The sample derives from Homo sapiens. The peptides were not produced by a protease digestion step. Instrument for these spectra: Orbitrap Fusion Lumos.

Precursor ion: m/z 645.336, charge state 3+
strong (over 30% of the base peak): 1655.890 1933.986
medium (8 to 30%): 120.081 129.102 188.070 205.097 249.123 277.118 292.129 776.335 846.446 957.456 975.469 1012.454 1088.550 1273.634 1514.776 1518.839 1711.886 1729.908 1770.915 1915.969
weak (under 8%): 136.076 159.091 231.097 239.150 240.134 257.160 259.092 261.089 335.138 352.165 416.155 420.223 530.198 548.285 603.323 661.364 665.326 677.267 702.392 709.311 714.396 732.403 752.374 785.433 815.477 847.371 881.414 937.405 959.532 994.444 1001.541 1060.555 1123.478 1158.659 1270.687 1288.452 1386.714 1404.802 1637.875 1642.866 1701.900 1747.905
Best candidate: YDHNFVKAINAIQKSW
ID confidence: 99%
Formula: C90H132N24O24 | Cleavages seen: 14 of 15
Fragment ions: {"1933.986": "precursor+", "1655.890": "y_14+", "975.469": "b_8+", "1729.908": "b_15+", "776.335": "b_6+", "120.081": "immonium F", "846.446": "y_7+", "1711.886": "b_15-H2O+", "1770.915": "y_15+", "1518.839": "y_13+", "1088.550": "b_9+", "1273.634": "b_11+", "205.097": "y_1+", "957.456": "b_8-H2O+", "292.129": "y_2+", "1514.776": "b_13+", "1386.714": "b_12+", "159.091": "immonium W", "1060.555": "a_9+", "420.223": "y_3+", "732.403": "y_6+", "661.364": "y_5+", "677.267": "b_5+", "548.285": "y_4+", "416.155": "b_3+", "261.089": "b_2-H2O+", "1642.866": "b_14+", "1158.659": "y_10+", "1404.802": "y_12+", "714.396": "y_6-H2O+", "959.532": "y_8+", "136.076": "immonium Y", "1701.900": "a_15+", "530.198": "b_4+", "257.160": "int. QK", "1637.875": "y_14-H2O+"}
Looks chimeric with: FEMESKGQWF [z=2] - b_2+ 277.118, y_2+ 352.165, y_6+ 752.374, y_7+ 881.414, b_8+ 937.405, y_8+ 1012.454